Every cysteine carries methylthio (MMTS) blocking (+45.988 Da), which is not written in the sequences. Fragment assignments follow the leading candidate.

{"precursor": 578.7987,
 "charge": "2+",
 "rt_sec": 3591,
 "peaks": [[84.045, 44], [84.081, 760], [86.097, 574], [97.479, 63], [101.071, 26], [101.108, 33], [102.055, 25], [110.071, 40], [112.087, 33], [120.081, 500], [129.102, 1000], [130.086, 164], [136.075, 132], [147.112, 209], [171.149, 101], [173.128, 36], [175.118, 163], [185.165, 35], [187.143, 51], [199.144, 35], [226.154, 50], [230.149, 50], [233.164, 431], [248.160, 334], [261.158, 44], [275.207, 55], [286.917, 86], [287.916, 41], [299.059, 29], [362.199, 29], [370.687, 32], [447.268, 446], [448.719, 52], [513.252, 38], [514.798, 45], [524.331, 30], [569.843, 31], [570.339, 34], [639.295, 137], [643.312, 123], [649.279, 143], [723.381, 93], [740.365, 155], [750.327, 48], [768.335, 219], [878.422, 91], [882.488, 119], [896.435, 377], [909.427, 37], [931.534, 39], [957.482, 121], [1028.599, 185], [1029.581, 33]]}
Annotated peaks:
- 147.112: y1 +K
- 248.160: y2 +T
- 639.295: y5 +FED
- 768.335: y6 +E
- 896.435: y7 +K
- 448.719: y7++
- 261.158: b2 +FI
- 909.427: b7
- 129.102: y1-H2O
- 130.086: y1-NH3
- 230.149: y2-H2O
- 750.327: y6-H2O
- 878.422: y7-H2O
- 233.164: a2
- 84.045: E-H2O immonium
- 84.081: K-NH3 immonium
- 86.097: L/I immonium
- 101.108: K immonium
- 102.055: E immonium
- 120.081: F immonium
Candidate peptides: {"FIKEFEDTK": "very strong"}
Modifications: none | Precursor mass error: +1.4 ppm | Intensity explained: 66% | Backbone bonds with an ion: 5 of 8 | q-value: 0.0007 | Residues the ladder does not order: F1-I2, F5-D7

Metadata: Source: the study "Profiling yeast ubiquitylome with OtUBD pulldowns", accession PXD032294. Species of origin: Saccharomyces cerevisiae. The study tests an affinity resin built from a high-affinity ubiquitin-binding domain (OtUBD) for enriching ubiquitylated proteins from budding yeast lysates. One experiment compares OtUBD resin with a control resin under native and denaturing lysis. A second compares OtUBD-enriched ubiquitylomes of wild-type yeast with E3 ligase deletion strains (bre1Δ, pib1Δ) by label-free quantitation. Sample conditions: material: whole cell lysate, affinity pulldown eluate; medium: YPD; time: mid-exponential phase. The digestion used trypsin. Instrument = Q Exactive.